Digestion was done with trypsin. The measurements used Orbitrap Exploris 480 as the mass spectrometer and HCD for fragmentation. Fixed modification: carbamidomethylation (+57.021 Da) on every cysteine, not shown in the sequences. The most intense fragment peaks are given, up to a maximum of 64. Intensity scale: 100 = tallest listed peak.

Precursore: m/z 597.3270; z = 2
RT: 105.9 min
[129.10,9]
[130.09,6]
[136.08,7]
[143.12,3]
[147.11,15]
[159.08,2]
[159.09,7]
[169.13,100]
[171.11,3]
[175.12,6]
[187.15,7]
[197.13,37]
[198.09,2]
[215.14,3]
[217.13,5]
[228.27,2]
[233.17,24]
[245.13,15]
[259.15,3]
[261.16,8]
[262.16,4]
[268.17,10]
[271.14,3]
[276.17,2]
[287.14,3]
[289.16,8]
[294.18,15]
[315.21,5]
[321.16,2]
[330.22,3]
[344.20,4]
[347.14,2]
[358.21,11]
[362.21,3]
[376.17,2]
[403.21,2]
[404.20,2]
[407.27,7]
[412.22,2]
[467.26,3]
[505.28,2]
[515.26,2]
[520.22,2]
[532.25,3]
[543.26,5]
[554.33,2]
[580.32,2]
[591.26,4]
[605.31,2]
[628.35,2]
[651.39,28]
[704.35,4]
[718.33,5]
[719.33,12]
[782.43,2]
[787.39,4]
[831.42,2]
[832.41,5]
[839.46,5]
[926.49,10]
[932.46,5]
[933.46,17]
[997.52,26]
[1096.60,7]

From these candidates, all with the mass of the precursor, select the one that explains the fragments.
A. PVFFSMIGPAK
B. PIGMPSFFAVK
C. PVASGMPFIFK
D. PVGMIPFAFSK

C fits best. Matching the b and y ions to the spectrum gives 6 for A, 4 for B, 14 for C and 4 for D.

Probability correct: 99%
Assigned peaks:
a2	169.13
b2	197.13
y5	651.39
y9	997.52
internal-FI-CO	233.17
y2	294.18
y1	147.11
internal-PF	245.13
internal-PFI	358.21
y8	926.49
b3	268.17
y1-H2O	129.10
internal-FI	261.16
y3	407.27
y10	1096.60
y1-NH3	130.09
b6	543.26
y7	839.46
internal-PF-CO	217.13
b8	787.39
internal-VA	171.11
internal-VA-CO	143.12
a6	515.26
internal-PFIF	505.28
internal-ASGM	347.14
internal-AS	159.08
y6	782.43
y2-H2O	276.17
internal-MPF	376.17
b5	412.22